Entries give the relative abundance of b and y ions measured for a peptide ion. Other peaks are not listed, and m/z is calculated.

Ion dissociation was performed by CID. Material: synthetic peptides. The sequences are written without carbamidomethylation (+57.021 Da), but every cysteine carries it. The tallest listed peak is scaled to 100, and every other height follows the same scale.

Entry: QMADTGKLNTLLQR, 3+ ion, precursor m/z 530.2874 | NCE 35
175.119 : 6 "y1", 208.634 : 2 "y3^2", 260.106 : 7 "b2", 265.176 : 4 "y4^2", 303.178 : 12 "y2"
315.700 : 4 "y5^2", 331.143 : 7 "b3", 372.722 : 7 "y6^2", 416.262 : 71 "y3", 423.213 : 3 "b8^2"
429.264 : 28 "y7^2", 446.170 : 2 "b4", 480.234 : 4 "b9^2", 493.311 : 15 "y8^2", 521.822 : 77 "y9^2"
529.346 : 3 "y4", 530.758 : 1 "b10^2", 547.218 : 2 "b5", 572.346 : 80 "y10^2", 587.300 : 9 "b11^2"
604.240 : 3 "b6", 629.859 : 30 "y11^2", 630.393 : 41 "y5", 643.842 : 4 "b12^2", 665.378 : 100 "y12^2"
707.872 : 2 "b13^2", 730.898 : 5 "y13^2", 732.334 : 3 "b7", 744.436 : 16 "y6", 857.520 : 5 "y7"

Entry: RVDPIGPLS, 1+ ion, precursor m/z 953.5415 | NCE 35
371.204 : 100 "b3", 373.208 : 2 "y4", 581.341 : 5 "b5", 583.345 : 6 "y6", 638.362 : 6 "b6"
698.372 : 1 "y7", 735.415 : 7 "b7", 848.499 : 58 "b8"

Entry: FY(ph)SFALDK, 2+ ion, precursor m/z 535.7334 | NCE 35
262.140 : 17 "y2", 375.224 : 16 "y3", 391.105 : 59 "b2", 446.261 : 19 "y4", 478.137 : 14 "b3"
593.329 : 14 "y5", 625.206 : 4 "b4", 680.361 : 100 "y6", 696.243 : 8 "b5", 809.327 : 10 "b6"
923.391 : 22 "y7", 924.354 : 15 "b7"

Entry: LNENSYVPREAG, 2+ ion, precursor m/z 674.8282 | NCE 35
228.134 : 2 "b2", 357.177 : 3 "b3", 432.220 : 2 "y4", 439.722 : 1 "y8^2", 471.220 : 3 "b4"
496.743 : 2 "y9^2", 529.273 : 100 "y5", 537.272 : 2 "b9^2", 558.252 : 5 "b5", 561.265 : 6 "y10^2"
601.794 : 10 "b10^2", 618.286 : 10 "y11^2", 628.341 : 26 "y6", 637.312 : 14 "b11^2", 721.315 : 5 "b6"
791.405 : 9 "y7", 820.384 : 23 "b7", 878.437 : 8 "y8", 917.436 : 2 "b8", 992.480 : 7 "y9"
1073.537 : 2 "b9", 1121.522 : 5 "y10"